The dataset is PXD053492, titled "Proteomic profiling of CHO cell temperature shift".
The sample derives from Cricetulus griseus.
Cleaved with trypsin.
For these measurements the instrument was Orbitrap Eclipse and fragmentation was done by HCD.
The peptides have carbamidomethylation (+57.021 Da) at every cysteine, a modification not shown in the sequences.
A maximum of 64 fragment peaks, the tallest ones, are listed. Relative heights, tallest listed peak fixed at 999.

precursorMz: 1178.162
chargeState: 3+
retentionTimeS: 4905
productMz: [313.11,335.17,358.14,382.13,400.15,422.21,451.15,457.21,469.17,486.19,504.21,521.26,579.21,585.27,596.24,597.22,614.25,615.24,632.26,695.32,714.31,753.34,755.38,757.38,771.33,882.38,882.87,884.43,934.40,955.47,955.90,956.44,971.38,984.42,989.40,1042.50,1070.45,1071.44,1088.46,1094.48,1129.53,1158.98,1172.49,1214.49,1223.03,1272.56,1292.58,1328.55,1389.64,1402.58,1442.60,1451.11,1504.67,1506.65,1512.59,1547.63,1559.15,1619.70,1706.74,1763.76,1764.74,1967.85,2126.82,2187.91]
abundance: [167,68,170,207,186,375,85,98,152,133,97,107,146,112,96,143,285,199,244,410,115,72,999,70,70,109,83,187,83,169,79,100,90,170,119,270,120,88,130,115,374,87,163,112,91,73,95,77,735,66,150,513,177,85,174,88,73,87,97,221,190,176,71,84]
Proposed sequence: QGSGSSQPMEVQEGYGFGSDDPYSSAEPHVSGMK
Certainty: 99%
Lower-ranked matches: none found
PTMs: none | Chemical formula: C148H218N40O57S2 | Calculated monoisotopic mass: 3531.4831 Da | Bonds covered: 22 of 33 | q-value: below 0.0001
Ions assigned:
y7: 755.38
y13: 1389.64
y27++: 1451.11
y13++: 695.32
y4: 422.21
y11: 1129.53
b7-H2O: 614.25
y10: 1042.50
b7: 632.26
y17: 1763.76
b7-NH3: 615.24
y8: 884.43
b5-NH3: 400.15
y14: 1504.67
y19: 1967.85
y19++: 984.42
internal PME: 358.14
y9: 955.47
b4-NH3: 313.11
p-NH3+++: 1172.49
y27-NH3++: 1442.60
b6-H2O: 486.19
b11: 1088.46
b11-H2O: 1070.45
b10: 989.40
internal PMEVQE: 714.31
y21++: 1094.48
y23-NH3++: 1214.49
internal PMEVQ: 585.27
y17++: 882.38
internal PMEV: 457.21
b6: 504.21
y16: 1706.74
y12: 1292.58
y23++: 1223.03
b10-H2O: 971.38
b11-NH3: 1071.44
b15-H2O: 1547.63
y22++: 1158.98
y15: 1619.70
y28-NH3++: 1506.65
y21: 2187.91
y18++: 955.90
b13-NH3: 1328.55
y24++: 1272.56
b21-NH3: 2126.82
y3: 335.17
b14: 1402.58